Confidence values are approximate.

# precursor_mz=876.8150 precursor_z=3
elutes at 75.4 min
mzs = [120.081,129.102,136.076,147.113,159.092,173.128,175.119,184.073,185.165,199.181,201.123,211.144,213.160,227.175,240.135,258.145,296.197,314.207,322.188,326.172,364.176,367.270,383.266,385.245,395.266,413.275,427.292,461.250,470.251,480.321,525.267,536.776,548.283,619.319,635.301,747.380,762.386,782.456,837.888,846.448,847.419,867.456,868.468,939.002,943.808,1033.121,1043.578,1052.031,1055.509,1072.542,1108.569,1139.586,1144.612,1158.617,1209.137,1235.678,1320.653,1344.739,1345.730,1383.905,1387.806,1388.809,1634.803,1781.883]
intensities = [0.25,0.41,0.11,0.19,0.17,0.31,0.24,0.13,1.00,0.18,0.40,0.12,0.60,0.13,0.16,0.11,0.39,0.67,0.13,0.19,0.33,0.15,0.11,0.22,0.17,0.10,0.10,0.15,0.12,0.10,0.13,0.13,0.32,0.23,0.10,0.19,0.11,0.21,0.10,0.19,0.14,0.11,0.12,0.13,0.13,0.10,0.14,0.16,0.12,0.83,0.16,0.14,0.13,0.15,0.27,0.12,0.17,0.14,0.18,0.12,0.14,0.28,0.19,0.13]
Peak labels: y1 +K = 147.11; y3 +WQ = 461.25; y4 +S = 548.28; y5 +A = 619.32; y6 +Q = 747.38; y7 +V = 846.45; y9 +PE = 1072.54; y9^2 = 536.78; y11 +FT = 1320.65; y14 +GKE = 1634.80; y15 +F = 1781.88; y18^2 +AIH = 1052.03; y19^2 +L = 1108.57; b2 +LV = 213.16; b3 +T = 314.21; b4 +V = 413.28; y1-18 = 129.10; y2-17 = 258.15; y9-17 = 1055.51; b3-18 = 296.20; b4-18 = 395.27; a2 = 185.17; internal VT-28 = 173.13; internal VT = 201.12; internal AIH = 322.19; internal PEV = 326.17; internal TVLA = 385.25; internal HFGK = 470.25; internal PEVQA = 525.27; imm(F) = 120.08; imm(W) = 159.09
Candidate: LVTVLAIHFGKEFTPEVQASWQK (prob. 99%)
Modified residues: none
Formula: C124H190N30O33
Monoisotopic mass: 2627.4112 Da
Bond coverage: 14 of 22

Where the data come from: Sample origin: Homo sapiens. Sample conditions: clinical group: histologically normal; time: fetal; material: testis; extract: basic reversed-phase peptide fractionation; method: basic reversed-phase fractionation, LTQ Orbitrap Elite; fraction: 05. Spectra were acquired by HCD fragmentation.